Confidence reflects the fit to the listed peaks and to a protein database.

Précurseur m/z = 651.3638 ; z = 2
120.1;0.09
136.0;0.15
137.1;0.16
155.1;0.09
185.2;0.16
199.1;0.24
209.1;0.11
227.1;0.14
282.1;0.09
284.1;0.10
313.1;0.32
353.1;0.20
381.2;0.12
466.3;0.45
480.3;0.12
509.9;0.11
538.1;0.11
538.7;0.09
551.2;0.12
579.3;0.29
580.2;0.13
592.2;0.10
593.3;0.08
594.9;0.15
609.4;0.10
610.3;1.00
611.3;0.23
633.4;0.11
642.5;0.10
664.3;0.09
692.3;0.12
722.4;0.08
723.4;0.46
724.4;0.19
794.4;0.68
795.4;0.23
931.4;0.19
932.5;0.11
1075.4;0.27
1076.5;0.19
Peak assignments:
* 610.3 = y5
* 794.4 = y7
* 723.4 = y6
* 466.3 = y8 2+
* 313.1 = y2
* 579.3 = b6
* 1075.4 = y10
* 199.1 = a2
* 795.4 = y7 13C
* 611.3 = y5 13C
* 353.1 = b4-H2O
* 931.4 = y8
* 724.4 = y6 13C
* 1076.5 = y10 13C
* 185.2 = y1
* 594.9 = y11 2+
* 227.1 = b2
* 580.2 = b6 13C
* 692.3 = b7
* 480.3 = a5
* 551.2 = a6
* 209.1 = b2-H2O
* 509.9 = y9 2+
* 932.5 = y8 13C
* 592.2 = y5-H2O
* 284.1 = b3
* 642.5 = precursor-H2O 2+
* 538.7 = y10 2+
Proposed peptides:
#1 LLGSHALPAEQR[Label:13C(6)15N(4)] (prob. 0.99)
Elemental formula: C50[13C]6H94N14[15N]4O17
Matched intensity: 84%
Species: Homo sapiens
Order not fixed by the main ion series: P8-E10

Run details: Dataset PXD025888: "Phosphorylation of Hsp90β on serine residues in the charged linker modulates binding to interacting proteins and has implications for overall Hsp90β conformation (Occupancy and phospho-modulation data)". The sample was prepared from Homo sapiens. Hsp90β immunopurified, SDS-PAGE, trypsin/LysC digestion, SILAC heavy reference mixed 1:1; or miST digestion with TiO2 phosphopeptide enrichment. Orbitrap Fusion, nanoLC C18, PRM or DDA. For these measurements the instrument was Orbitrap Fusion. Fragment masses are of low resolution, good to about 0.5 m/z.